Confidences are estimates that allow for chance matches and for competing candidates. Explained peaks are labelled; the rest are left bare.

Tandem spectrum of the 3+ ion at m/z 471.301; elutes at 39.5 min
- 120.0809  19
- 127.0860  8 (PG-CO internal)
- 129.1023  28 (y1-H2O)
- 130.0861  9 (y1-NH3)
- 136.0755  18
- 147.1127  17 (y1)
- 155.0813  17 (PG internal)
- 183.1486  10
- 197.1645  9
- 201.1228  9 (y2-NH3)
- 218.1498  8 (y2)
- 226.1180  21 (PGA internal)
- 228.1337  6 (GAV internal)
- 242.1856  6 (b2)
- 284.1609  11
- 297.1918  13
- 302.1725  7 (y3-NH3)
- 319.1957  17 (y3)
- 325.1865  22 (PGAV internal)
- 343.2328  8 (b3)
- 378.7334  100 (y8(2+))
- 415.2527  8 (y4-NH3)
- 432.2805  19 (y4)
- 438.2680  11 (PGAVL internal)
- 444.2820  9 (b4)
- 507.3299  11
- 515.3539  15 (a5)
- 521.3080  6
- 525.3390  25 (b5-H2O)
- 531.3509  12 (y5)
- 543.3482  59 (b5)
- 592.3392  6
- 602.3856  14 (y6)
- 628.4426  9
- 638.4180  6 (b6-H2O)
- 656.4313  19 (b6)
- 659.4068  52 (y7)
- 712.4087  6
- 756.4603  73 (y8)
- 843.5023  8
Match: KLTTVLPGAVLTAK
Conf.: high, 99%
Modifications: none; Bond coverage: 12 of 13; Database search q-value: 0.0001; Protein: SAG-related sequence SRS34A (TGGT1_271050, A0A125YVU5); Neutral mass: 1410.881 Da

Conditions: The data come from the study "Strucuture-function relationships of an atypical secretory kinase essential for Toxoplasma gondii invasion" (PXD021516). The sample was sourced from Toxoplasma gondii GT1. Digestion: trypsin. Data acquired on Q Exactive Plus.